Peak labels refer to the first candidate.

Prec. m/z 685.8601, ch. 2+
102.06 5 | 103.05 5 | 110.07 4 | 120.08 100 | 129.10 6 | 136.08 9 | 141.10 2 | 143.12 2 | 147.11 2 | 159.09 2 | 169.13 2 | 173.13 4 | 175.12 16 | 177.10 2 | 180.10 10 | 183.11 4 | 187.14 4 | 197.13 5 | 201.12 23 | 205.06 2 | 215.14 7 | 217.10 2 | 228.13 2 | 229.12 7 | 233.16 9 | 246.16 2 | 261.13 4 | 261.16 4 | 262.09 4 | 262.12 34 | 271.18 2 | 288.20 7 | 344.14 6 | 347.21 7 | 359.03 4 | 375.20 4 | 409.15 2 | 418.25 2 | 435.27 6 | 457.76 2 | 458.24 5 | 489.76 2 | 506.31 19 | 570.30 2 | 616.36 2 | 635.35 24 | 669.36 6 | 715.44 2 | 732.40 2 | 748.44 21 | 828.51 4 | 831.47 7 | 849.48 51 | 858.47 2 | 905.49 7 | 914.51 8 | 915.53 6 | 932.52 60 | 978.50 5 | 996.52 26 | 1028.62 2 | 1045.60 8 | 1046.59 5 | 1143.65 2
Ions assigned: 175.12 [y1 +R] | 288.20 [y2 +L] | 435.27 [y3 +F] | 506.31 [y4 +A] | 635.35 [y5 +E] | 748.44 [y6 +L] | 849.48 [y7 +T] | 996.52 [y8 +M(ox)] | 262.12 [b3 +GGF] | 375.20 [b4 +I] | 271.18 [y2-NH3] | 418.25 [y3-NH3] | 831.47 [y7-H2O] | 932.52 [y8-CH4SO] | 978.50 [y8-H2O] | 489.76 [y8-H2O++] | 1045.60 [y9-CH4SO] | 458.24 [b5-CH4SO] | 347.21 [a4] | 187.14 [internal TL-CO] | 197.13 [internal TL-H2O] | 215.14 [internal TL] | 233.16 [internal FI-CO] | 261.13 [internal IM(ox)] | 261.16 [internal FI] | 102.06 [imm(E)] | 120.08 [imm(F)]
Proposed peptides:
1. GGFIM(ox)TLEAFLR (0.99)
Precursor error: -0.6 ppm
Matched intensity: 73%
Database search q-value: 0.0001
Species: Mytilus edulis
Neutral mass: 1369.706 Da
Order taken from the database: G1-F3

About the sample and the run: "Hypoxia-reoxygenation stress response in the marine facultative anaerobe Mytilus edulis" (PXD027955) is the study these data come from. Species: Mytilus edulis. The sample: material: digestive gland mitochondria; extract: phosphoprotein enrichment; treatment: hypoxia-reoxygenation (10 min anoxia, 15 min reoxygenation). Digestion protease: trypsin. MS used: Q Exactive.